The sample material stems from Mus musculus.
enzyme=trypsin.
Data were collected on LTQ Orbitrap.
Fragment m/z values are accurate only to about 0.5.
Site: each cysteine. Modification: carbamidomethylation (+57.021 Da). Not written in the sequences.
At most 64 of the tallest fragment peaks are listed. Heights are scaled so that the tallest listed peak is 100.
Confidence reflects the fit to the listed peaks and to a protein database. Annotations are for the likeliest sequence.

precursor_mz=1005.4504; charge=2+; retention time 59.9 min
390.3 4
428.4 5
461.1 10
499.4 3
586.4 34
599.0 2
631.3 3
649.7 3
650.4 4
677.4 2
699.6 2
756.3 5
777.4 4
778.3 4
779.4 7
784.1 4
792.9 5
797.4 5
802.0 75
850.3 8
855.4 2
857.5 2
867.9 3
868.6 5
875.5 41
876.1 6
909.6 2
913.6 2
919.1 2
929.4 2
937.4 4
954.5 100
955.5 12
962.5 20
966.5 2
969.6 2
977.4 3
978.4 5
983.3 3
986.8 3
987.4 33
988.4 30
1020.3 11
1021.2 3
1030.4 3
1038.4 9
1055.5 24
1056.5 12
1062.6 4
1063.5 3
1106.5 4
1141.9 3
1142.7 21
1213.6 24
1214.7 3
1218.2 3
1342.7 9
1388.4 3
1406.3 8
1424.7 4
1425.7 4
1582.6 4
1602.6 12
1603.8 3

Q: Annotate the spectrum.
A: 954.5 -> y9, 802.0 -> y15^2, 875.5 -> y16^2, 586.4 -> y5, 1055.5 -> y10, 1213.6 -> y12, 1142.7 -> y11, 1602.6 -> y15, 1038.4 -> b9-H2O, 1342.7 -> y13, 850.3 -> b7-H2O, 779.4 -> b6-H2O, 428.4 -> y3, 756.3 -> y7, 868.6 -> b7, 797.4 -> b6, 650.4 -> b5-H2O, 1424.7 -> b13, 390.3 -> b3-H2O, 1425.7 -> b13 iso1, 1582.6 -> b15, 1214.7 -> y12 iso1, 499.4 -> y4, 699.6 -> y6, 857.5 -> y8

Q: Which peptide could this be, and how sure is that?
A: EMFPYEASTPTGISASCR[Label:13C(6)] (very high)

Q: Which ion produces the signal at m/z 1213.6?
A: m/z: 1213.6 | Ion: y12 | Description: the last 12 residues (ASTPTGISASCR), charge 1+

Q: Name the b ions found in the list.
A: b6, b7, b13 and b15.

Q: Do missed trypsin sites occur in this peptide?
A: Missed sites: 0.